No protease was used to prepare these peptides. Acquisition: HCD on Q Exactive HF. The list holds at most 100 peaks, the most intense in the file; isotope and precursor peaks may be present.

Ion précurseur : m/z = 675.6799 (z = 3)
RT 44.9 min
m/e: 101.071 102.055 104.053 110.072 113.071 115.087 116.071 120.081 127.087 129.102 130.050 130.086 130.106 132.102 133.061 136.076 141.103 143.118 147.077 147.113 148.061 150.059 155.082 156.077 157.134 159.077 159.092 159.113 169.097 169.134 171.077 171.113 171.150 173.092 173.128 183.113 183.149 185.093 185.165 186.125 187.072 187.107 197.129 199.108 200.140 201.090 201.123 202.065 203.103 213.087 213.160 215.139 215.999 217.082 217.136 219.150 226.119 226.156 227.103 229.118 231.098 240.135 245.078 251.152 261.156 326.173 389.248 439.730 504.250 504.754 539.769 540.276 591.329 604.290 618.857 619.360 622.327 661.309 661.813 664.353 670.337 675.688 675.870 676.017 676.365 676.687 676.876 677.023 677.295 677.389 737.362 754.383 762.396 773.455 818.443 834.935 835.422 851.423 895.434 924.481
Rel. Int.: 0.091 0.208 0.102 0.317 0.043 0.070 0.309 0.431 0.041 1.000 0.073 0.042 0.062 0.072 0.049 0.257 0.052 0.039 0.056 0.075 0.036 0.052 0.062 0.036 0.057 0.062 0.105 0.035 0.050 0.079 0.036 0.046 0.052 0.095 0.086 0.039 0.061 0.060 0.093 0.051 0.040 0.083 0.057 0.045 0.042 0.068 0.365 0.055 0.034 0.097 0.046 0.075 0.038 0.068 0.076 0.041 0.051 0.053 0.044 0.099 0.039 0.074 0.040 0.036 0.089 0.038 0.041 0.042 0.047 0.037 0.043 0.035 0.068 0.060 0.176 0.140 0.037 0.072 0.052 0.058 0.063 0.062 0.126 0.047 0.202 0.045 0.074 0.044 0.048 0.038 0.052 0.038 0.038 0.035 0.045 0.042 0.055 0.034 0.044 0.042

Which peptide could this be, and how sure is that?
DLQHRLDEAENLAMKGGK 0.99

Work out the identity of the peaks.
101.071 immonium Q; 102.055 immonium E; 104.053 immonium M; 110.072 immonium H; 129.102 y1-H2O; 130.086 y1-NH3; 130.106 y1-H2O isotope; 147.113 y1; 186.125 y2-H2O; 187.107 y2-NH3; 201.123 a2; 229.118 b2; 261.156 y3; 389.248 y4; 439.730 b7++; 504.250 b8++; 504.754 b8++ isotope; 539.769 b9++; 540.276 b9++ isotope; 591.329 y6; 604.290 b10++; 661.309 b11++; 661.813 b11++ isotope; 834.935 y15++

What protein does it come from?
Fast skeletal muscle myosin heavy chain isoform 2 (G0YU49), residues 1795 to 1812; it is shared, with other genes numbering 3.

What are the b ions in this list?
b2, b7, b8, b9, b10 and b11.